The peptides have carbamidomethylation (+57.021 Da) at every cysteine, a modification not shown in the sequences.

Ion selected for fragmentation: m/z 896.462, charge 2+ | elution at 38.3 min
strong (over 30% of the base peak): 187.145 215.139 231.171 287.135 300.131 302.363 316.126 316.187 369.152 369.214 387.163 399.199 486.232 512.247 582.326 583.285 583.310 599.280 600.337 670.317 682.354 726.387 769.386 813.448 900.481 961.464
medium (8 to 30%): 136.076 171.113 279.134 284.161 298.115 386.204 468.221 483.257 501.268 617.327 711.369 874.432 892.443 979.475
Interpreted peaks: 231.171 [y2] | 617.327 [y8] | 813.448 [y10] | 900.481 [y11] | 215.139 [b2] | 316.187 [b3] | 501.268 [b5] | 600.337 [b6] | 892.443 [b8] | 979.475 [b9] | 369.214 [b4-H2O] | 483.257 [b5-H2O] | 582.326 [b6-H2O] | 583.310 [b6-NH3] | 711.369 [b7-H2O] | 874.432 [b8-H2O] | 961.464 [b9-H2O] | 187.145 [a2] | 171.113 [internal AV] | 284.161 [internal SPV] | 287.135 [internal TAN] | 386.204 [internal TANV] | 136.076 [Y immonium]
Interpretation: TITANVEYSPVSGGGGAVL (0.90)
Modifications: none
Molecular formula: C78H126N20O28
Monoisotopic mass: 1790.9050 Da
Explained intensity: 56%
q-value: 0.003
Order not shown by the fragments: T1-I2, A4-N5, E7-Y8, P10-V11, S12-A17, V18-L19

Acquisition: Biological source: Legionella pneumophila. Digestion enzyme: trypsin. Acquired on Q Exactive with HCD.